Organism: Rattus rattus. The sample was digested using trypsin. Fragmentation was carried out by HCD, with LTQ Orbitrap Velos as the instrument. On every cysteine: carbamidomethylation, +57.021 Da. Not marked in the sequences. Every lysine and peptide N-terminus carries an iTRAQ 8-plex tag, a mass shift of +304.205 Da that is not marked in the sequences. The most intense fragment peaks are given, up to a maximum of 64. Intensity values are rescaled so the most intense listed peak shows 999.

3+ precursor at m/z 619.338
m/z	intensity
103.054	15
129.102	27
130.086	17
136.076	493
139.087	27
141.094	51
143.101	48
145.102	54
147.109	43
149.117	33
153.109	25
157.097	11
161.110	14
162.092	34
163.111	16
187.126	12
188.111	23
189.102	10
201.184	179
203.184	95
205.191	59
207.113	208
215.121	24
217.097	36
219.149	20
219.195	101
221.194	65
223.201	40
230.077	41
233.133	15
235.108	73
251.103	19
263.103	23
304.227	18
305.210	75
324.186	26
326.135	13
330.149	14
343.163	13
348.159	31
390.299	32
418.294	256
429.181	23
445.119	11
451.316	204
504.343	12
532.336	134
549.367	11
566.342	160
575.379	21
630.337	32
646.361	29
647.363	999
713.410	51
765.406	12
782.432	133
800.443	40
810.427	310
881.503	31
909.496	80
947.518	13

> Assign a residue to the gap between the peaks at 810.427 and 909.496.
The step is 99.069; valine (V) has residue mass 99.068 and matches it.

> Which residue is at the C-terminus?
Lysine [K].

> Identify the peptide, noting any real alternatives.
- LNDYVFSFDK - very high, 99%

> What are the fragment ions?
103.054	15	n/a
129.102	27	n/a
130.086	17	n/a
136.076	493	imm. Y
139.087	27	n/a
141.094	51	n/a
143.101	48	n/a
145.102	54	n/a
147.109	43	n/a
149.117	33	n/a
153.109	25	n/a
157.097	11	n/a
161.110	14	n/a
162.092	34	n/a
163.111	16	n/a
187.126	12	n/a
188.111	23	n/a
189.102	10	n/a
201.184	179	n/a
203.184	95	n/a
205.191	59	n/a
207.113	208	int(FS-CO)
215.121	24	n/a
217.097	36	int(FS-H2O)
219.149	20	n/a
219.195	101	n/a
221.194	65	n/a
223.201	40	n/a
230.077	41	int(ND)
233.133	15	n/a
235.108	73	int(FS)
251.103	19	n/a
263.103	23	int(FD)
304.227	18	n/a
305.210	75	intact tag
324.186	26	n/a
326.135	13	n/a
330.149	14	n/a
343.163	13	n/a
348.159	31	n/a
390.299	32	a1
418.294	256	b1
429.181	23	n/a
445.119	11	n/a
451.316	204	y1
504.343	12	a2
532.336	134	b2
549.367	11	n/a
566.342	160	y2
575.379	21	n/a
630.337	32	b3-NH3
646.361	29	n/a
647.363	999	b3
713.410	51	y3
765.406	12	n/a
782.432	133	y4-H2O
800.443	40	y4
810.427	310	b4
881.503	31	a5
909.496	80	b5
947.518	13	y5

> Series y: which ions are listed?
y1, y2, y3, y4 and y5.

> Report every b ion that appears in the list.
b1, b2, b3, b4 and b5.

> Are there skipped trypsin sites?
No missed sites.

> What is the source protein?
Arginine--tRNA ligase, cytoplasmic (Rars1, P40329, Rattus norvegicus), residues 513 to 522.